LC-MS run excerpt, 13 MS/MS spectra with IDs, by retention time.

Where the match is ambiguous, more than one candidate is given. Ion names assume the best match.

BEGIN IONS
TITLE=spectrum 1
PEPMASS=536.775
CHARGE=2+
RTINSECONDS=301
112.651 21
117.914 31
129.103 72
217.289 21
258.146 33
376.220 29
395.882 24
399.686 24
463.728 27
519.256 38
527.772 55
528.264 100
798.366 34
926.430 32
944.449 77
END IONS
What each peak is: 376.220 y3 +TQK, 944.449 y9, 798.366 b8, 399.686 b8++, 926.430 b9 +Q, 463.728 b9++, 129.103 y1-H2O, 258.146 y2-NH3, 527.772 parent-H2O++, 528.264 parent-NH3++
Best match: KGETSGHTQK, high

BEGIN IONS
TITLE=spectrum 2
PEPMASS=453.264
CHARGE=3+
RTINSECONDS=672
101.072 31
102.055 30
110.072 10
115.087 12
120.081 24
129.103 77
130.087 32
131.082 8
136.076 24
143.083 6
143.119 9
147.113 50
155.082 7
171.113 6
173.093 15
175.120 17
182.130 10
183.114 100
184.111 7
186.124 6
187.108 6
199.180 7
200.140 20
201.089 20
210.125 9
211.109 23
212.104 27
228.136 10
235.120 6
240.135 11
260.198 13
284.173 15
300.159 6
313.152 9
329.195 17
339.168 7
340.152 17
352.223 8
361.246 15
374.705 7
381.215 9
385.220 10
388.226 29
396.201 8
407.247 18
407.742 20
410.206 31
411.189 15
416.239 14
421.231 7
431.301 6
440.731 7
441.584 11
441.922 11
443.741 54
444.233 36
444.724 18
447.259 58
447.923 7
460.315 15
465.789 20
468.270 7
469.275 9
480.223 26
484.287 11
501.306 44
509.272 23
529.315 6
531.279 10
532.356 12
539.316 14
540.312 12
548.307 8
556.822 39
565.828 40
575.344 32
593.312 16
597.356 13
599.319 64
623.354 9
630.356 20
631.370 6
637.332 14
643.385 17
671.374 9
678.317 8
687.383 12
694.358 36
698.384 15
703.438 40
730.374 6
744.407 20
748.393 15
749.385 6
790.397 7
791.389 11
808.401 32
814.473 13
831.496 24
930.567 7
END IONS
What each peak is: 147.113 y1 +K, 260.198 y2 +I, 361.246 y3 +T, 460.315 y4 +V, 575.344 y5 +D, 703.438 y6 +K, 352.223 y6++, 831.496 y7 +Q, 930.567 y8 +V, 465.789 y8++, 501.306 y9++ +A, 565.828 y10++ +E, 228.136 b2 +QV, 129.103 y1-H2O, 130.087 y1-NH3, 814.473 y7-NH3, 407.247 y7-H2O++, 407.742 y7-NH3++, 556.822 y10-H2O++, 210.125 b2-H2O, 211.109 b2-NH3, 339.168 b3-H2O, 340.152 b3-NH3, 410.206 b4-H2O, 411.189 b4-NH3, 509.272 b5-H2O, 637.332 b6-H2O, 440.731 b8-H2O++, 101.072 a1, 200.140 a2, 447.259 parent-H2O+++, 300.159 int(VEA), 102.055 immonium E
Best match: QVEAVQKDVTIK, very high
Probably co-isolated: RIDVDVQTGKVK (3+), giving 385.220 b3, 431.301 y4, 484.287 b4, 599.319 b5, 698.384 b6

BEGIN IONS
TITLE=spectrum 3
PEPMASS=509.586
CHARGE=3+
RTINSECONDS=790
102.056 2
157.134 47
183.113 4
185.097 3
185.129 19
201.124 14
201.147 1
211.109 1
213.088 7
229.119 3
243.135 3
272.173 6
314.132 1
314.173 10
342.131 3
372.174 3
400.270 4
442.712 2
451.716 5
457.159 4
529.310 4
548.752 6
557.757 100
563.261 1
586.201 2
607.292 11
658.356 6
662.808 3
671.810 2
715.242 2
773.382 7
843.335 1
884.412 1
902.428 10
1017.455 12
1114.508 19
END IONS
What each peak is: 272.173 y2 +PR, 400.270 y3 +K, 529.310 y4 +E, 658.356 y5 +E, 773.382 y6 +D, 902.428 y7 +E, 451.716 y7++, 1017.455 y8 +D, 1114.508 y9 +P, 557.757 y9++, 607.292 y10++ +V, 671.810 y11++ +E, 185.129 b2 +AI, 314.173 b3 +E, 884.412 y7-H2O, 442.712 y7-H2O++, 548.752 y9-H2O++, 662.808 y11-H2O++, 157.134 a2, 201.124 int(EV-CO), 211.109 int(EV-H2O), 213.088 int(PD), 229.119 int(EV), 243.135 int(IE), 342.131 int(PDE), 457.159 int(PDED), 586.201 int(PDEDE), 715.242 int(PDEDEE), 102.056 immonium E
Best match: AIEVPDEDEEKPR, very high

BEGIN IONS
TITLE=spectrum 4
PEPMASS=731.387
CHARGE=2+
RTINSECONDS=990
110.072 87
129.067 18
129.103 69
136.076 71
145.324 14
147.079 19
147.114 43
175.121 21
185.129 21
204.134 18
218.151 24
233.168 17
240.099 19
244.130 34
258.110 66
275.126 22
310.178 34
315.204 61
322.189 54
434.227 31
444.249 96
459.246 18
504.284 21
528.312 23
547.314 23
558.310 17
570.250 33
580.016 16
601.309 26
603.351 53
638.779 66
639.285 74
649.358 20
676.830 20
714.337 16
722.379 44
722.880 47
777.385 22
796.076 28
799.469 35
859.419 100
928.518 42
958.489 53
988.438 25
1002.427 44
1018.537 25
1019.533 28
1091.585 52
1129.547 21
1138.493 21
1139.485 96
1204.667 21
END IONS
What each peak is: 147.114 y1 +K, 218.151 y2 +A, 444.249 y4 +PE, 859.419 y9, 958.489 y10 +V, 601.309 y12++ +DK, 504.284 b4, 603.351 b5 +V, 129.103 y1-H2O, 233.168 a2, 722.379 parent-H2O++, 722.880 parent-NH3++, 244.130 int(GVS)
Best match: FLDKVGGVSDPEAK, high

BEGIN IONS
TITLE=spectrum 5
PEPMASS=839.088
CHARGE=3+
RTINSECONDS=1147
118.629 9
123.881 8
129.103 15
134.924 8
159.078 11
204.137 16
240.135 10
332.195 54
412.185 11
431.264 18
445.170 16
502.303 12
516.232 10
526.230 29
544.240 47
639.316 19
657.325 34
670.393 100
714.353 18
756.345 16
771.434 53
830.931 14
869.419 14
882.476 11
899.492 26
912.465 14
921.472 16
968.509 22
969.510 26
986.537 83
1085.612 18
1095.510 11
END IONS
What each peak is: 204.137 y2 +GK, 332.195 y4 +GA, 431.264 y5 +V, 502.303 y6 +A, 670.393 y8 +PA, 771.434 y9 +T, 899.492 y10 +Q, 986.537 y11 +S, 1085.612 y12 +V, 445.170 b6, 544.240 b7 +V, 657.325 b8 +L, 714.353 b9 +G, 129.103 y1-H2O, 882.476 y10-NH3, 968.509 y11-H2O, 969.510 y11-NH3, 921.472 y23-NH3++, 526.230 b7-H2O, 639.316 b8-H2O, 159.078 int(SA), 240.135 int(PAA)
Best match: GGDSAGVLGGAGGGGTTGTVSQTPAAVGAGK, high

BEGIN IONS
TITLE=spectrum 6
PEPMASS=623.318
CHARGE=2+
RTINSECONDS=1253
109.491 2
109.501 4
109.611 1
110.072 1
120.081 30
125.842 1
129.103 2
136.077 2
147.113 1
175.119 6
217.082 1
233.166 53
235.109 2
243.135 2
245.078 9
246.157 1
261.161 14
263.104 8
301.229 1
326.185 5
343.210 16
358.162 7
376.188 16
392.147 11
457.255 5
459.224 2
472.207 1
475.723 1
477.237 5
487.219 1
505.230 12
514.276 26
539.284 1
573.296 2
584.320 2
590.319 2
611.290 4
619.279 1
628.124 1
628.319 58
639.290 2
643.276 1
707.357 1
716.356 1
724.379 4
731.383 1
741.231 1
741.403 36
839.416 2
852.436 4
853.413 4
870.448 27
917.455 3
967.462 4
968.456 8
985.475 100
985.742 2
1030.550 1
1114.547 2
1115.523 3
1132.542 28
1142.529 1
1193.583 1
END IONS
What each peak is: 175.119 y1 +R, 246.157 y2 +A, 343.210 y3 +P, 457.255 y4 +N, 514.276 y5 +G, 628.319 y6 +N, 741.403 y7 +L, 870.448 y8 +E, 985.475 y9 +D, 1132.542 y10 +F, 261.161 b2 +IF, 376.188 b3 +D, 505.230 b4 +E, 326.185 y3-NH3, 611.290 y6-NH3, 724.379 y7-NH3, 852.436 y8-H2O, 853.413 y8-NH3, 967.462 y9-H2O, 968.456 y9-NH3, 1115.523 y10-NH3, 487.219 b4-H2O, 233.166 a2, 477.237 a4, 217.082 int(DE-CO), 235.109 int(FD-CO), 243.135 int(EL), 245.078 int(DE), 263.104 int(FD), 358.162 int(DEL), 392.147 int(FDE), 472.207 int(DELN), 120.081 immonium F
Best match: IFDELNGNPAR, very high
Probably co-isolated: VRQEAFEGLYHTYQK (3+), giving 147.113 y1, 539.284 y4, 584.320 b5, 731.383 b6, 917.455 b8

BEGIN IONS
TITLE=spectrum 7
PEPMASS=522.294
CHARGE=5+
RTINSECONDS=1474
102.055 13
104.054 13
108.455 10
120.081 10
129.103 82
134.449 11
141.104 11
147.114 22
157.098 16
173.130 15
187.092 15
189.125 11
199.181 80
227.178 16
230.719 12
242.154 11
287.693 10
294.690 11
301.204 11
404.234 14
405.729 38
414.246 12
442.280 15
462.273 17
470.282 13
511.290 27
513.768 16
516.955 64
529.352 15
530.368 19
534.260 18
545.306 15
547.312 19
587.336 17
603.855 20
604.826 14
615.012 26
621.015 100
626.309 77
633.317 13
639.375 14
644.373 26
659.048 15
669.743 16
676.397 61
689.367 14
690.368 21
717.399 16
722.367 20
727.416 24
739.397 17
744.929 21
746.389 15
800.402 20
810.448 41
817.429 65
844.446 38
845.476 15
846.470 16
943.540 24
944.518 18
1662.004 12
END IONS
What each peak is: 147.114 y1 +K, 846.470 y8, 470.282 b4, 547.312 b9++, 603.855 b10++ +I, 639.375 b11++ +A, 545.306 b15+++, 129.103 y1-H2O, 442.280 a4, 102.055 immonium E
Best match: RALEEPLRQIANNAGKEGSVVVEK, high

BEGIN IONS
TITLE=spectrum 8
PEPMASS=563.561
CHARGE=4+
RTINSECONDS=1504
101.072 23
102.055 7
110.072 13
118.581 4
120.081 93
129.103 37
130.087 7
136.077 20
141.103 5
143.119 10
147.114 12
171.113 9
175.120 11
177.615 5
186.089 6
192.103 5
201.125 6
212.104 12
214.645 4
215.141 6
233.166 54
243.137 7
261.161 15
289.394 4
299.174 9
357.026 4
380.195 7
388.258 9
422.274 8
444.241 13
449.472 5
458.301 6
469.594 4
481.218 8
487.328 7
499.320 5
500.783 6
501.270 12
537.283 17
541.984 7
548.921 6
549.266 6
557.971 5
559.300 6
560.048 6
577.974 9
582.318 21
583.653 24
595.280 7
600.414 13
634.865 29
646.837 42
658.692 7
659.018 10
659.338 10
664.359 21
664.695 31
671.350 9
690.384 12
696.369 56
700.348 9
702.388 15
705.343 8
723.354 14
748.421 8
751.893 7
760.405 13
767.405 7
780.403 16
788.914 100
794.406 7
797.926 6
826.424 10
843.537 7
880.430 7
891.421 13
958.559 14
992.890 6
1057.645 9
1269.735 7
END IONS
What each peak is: 147.114 y1 +K, 388.258 y4 +AGL, 487.328 y5 +V, 600.414 y6 +L, 843.537 y8 +DK, 422.274 y8++, 958.559 y9 +D, 1057.645 y10 +V, 634.865 y12++ +PN, 583.653 y16+++, 664.359 y18+++ +LE, 261.161 b2 +FI, 826.424 b14++, 664.695 b18+++, 702.388 b19+++ +L, 129.103 y1-H2O, 130.087 y1-NH3, 690.384 y13-NH3++, 797.926 y15-NH3++, 233.166 a2, 559.300 parent-NH3++++, 380.195 int(LEH), 481.218 int(HNTQ), 101.072 immonium Q, 102.055 immonium E, 110.072 immonium H, 120.081 immonium F
Best match: FILEHNTQPNVDDKLVAGLK, very high

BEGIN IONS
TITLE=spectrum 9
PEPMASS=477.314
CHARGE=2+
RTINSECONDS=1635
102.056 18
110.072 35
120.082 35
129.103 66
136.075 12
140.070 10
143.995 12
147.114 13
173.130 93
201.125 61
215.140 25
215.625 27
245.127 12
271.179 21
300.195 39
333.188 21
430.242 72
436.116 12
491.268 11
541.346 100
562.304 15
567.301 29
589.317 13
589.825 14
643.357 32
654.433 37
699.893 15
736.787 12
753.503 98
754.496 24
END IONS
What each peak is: 541.346 y5, 271.179 y5++, 654.433 y6 +L, 753.503 y7 +V, 201.125 b2 +TV, 300.195 b3 +V, 173.130 a2
Best match: TVVLPLVGR, high

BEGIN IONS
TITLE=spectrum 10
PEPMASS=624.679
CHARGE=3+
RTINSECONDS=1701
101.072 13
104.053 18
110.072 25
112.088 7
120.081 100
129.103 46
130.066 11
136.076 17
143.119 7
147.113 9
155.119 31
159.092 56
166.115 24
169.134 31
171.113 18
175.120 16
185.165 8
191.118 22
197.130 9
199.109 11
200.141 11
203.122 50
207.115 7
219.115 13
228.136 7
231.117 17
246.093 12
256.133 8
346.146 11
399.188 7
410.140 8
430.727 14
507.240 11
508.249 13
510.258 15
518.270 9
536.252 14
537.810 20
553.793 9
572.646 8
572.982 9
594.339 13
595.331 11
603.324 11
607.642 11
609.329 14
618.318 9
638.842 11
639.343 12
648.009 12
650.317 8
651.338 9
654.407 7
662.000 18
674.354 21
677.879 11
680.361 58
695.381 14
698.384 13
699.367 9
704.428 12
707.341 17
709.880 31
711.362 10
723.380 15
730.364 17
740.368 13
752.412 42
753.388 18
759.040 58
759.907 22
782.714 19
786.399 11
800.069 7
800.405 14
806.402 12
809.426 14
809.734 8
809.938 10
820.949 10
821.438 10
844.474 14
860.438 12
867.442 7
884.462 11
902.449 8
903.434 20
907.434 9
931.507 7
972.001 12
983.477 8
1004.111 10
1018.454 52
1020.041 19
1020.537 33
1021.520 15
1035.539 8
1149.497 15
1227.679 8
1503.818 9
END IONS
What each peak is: 175.120 y1 +R, 907.434 y9, 1035.539 y10 +K, 518.270 y10++, 553.793 y11++ +A, 603.324 y12++ +V, 638.842 y13++ +A, 709.880 y15++ +AA, 809.938 y17++ +TV, 572.646 y18+++ +P, 677.879 y15-CH4SO++, 129.103 a2, 104.053 immonium M, 112.088 immonium R-NH3, 572.982 y18+++ isotope, 639.343 y13++ isotope
Best match: VGPTVAAAVAKAAM(+15.99)ESGVAR, high
Probably co-isolated: VMDYMVSEFK (2+), giving 147.113 y1, 231.117 b2, 346.146 b3, 510.258 y4, 609.329 y5, 740.368 y6, 903.434 y7, 1149.497 y9

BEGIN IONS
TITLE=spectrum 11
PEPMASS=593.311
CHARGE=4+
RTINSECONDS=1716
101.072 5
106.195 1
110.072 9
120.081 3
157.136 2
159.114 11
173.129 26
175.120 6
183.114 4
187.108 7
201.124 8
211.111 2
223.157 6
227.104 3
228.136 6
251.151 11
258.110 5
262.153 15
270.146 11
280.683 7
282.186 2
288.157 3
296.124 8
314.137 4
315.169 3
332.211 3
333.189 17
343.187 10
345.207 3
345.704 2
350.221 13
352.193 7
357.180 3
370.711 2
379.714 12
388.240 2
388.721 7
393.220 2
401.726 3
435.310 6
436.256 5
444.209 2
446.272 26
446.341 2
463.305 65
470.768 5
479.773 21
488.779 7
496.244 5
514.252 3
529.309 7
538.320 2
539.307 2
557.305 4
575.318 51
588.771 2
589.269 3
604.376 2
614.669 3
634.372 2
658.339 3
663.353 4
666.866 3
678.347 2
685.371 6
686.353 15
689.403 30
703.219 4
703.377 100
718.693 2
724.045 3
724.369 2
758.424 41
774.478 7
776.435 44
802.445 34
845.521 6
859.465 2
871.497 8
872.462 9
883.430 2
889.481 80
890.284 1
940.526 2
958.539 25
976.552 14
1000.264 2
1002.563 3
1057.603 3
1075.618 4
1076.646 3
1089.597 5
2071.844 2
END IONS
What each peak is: 175.120 y1 +R, 604.376 y5, 774.478 y7 +GL, 845.521 y8 +A, 976.552 y9 +M, 488.779 y9++, 539.307 y10++ +T, 872.462 y16++, 724.045 y21+++, 201.124 b2 +SL, 958.539 y9-H2O, 479.773 y9-H2O++, 183.114 b2-H2O, 173.129 a2, 110.072 immonium H
Best match: SLGSANPHNMVNATMAGLTSLKR, high
Probably co-isolated: HIVIPESISVQELASR (3+), giving 251.151 b2, 262.153 y2, 333.189 y3, 350.221 b3, 446.272 y4, 463.305 b4, 575.318 y5, 703.377 y6, 776.435 b7, 802.445 y7, 1002.563 y9, 1075.618 b10

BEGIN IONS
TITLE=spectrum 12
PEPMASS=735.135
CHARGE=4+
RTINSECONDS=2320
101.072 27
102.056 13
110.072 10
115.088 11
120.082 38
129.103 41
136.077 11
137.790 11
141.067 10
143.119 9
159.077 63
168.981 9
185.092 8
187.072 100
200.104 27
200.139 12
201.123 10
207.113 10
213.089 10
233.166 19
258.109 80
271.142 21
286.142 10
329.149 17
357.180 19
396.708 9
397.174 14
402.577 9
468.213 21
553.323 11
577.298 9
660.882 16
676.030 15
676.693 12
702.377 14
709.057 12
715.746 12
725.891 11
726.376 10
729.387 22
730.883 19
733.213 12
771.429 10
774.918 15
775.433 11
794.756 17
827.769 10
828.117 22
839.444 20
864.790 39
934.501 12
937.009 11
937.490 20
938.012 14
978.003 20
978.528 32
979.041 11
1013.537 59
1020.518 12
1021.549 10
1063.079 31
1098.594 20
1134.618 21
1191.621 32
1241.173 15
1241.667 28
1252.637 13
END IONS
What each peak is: 702.377 y5, 934.501 y15++, 978.003 y16++ +S, 1013.537 y17++ +A, 676.030 y17+++, 1063.079 y18++ +V, 709.057 y18+++, 1098.594 y19++ +A, 1191.621 y21++ +DA, 794.756 y21+++, 1241.173 y22++ +V, 827.769 y22+++, 187.072 b2 +DA, 258.109 b3 +A, 329.149 b4 +A, 129.103 y1-H2O, 159.077 a2, 730.883 parent-NH3++++, 200.104 int(AQ), 201.123 int(VT), 271.142 int(AAQ), 286.142 int(VDA), 357.180 int(VDAA), 101.072 immonium Q, 120.082 immonium F, 136.077 immonium Y, 1241.667 y22++ isotope
Best match: DAAAQVDAAVASFVNKKYTDAVTYYKK, high

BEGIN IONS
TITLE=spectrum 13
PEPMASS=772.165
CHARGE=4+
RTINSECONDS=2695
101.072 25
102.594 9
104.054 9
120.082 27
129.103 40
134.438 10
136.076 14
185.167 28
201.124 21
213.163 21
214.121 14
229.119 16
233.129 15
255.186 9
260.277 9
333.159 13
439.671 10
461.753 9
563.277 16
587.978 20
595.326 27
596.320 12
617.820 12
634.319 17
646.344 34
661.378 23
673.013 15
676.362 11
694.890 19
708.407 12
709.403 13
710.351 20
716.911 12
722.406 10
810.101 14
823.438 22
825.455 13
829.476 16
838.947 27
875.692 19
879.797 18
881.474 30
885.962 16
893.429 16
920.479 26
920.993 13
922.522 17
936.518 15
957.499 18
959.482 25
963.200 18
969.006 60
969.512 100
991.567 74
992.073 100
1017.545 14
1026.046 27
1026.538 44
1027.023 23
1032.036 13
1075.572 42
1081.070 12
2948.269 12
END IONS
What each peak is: 716.911 y12++, 838.947 y14++ +DE, 920.479 y15++ +Y, 969.006 y16++ +P, 646.344 y16+++, 1026.046 y17++ +N, 1075.572 y18++ +V, 229.119 b2 +ID, 710.351 b7, 823.438 b8 +L, 936.518 b9 +I, 129.103 y1-H2O, 708.407 y12-NH3++, 201.124 a2, 595.326 int(PNGVNL), 120.082 immonium F, 136.076 immonium Y, 969.512 y16++ isotope
Best match: IDPNGVNLIVNPYDEFALEEGIRLKEK, high

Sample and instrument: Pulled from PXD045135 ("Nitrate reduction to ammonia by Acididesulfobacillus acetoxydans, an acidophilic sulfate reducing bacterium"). The sample derives from Acididesulfobacillus acetoxydans. The sample: strain: DSM 29876; material: cells; medium: anoxic basal medium with glycerol and yeast extract; time: mid-exponential phase; treatment: sulfate as electron acceptor (20 mM sulfate). For digestion, trypsin was used. Instrument = Orbitrap Exploris 480; fragmentation = HCD.